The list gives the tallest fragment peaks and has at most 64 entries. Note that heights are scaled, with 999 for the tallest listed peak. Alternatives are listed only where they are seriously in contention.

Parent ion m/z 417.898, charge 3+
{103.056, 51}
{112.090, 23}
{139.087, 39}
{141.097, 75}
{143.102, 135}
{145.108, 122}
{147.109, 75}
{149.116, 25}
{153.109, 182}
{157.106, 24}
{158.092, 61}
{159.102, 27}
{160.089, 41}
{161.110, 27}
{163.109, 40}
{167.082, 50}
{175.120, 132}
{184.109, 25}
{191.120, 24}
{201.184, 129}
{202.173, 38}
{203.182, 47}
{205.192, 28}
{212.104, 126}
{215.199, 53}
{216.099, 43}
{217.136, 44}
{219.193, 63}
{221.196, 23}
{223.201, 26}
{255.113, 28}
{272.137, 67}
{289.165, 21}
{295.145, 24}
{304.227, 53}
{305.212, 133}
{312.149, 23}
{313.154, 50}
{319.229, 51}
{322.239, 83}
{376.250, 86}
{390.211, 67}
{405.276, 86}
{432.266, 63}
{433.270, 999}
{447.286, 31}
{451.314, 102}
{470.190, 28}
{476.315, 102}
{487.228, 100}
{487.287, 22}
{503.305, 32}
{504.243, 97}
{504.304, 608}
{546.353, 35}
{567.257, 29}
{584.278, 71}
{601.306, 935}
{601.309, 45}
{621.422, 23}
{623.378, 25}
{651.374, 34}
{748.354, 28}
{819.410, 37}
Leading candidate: [+304.2054]-QAFPNTNR
Probability: 99%
Formula: C47[13C]7H86N17[15N]O16
Calculated mass: 1250.6674 Da
Cleavages seen: 7 of 7
Protein match: Elongation factor 1-gamma (EEF1G, P26641)
Protein positions: 182-189
Observed mass: 1250.672 Da
Fragment matches:
- y1, 175.120
- y2, 289.165
- y3, 390.211
- y4, 504.243
- y5, 601.306
- y7, 819.410
- b1, 433.270
- b2, 504.304
- b3, 651.374
- y1-H2O, 157.106
- y1-NH3, 158.092
- y2-NH3, 272.137
- y4-NH3, 487.228
- y5-NH3, 584.278
- b2-NH3, 487.287
- a1, 405.276
- a2, 476.315
- a3, 623.378
- internal PN-CO, 184.109
- internal PN, 212.104
- internal NT, 216.099
- tag ion, 305.212

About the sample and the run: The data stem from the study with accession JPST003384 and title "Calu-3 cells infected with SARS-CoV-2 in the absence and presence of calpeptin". Organism of origin: Homo sapiens. Sample conditions: strain: Calu-3; material: cells. Protease: trypsin. Spectra were acquired on TripleTOF 5600.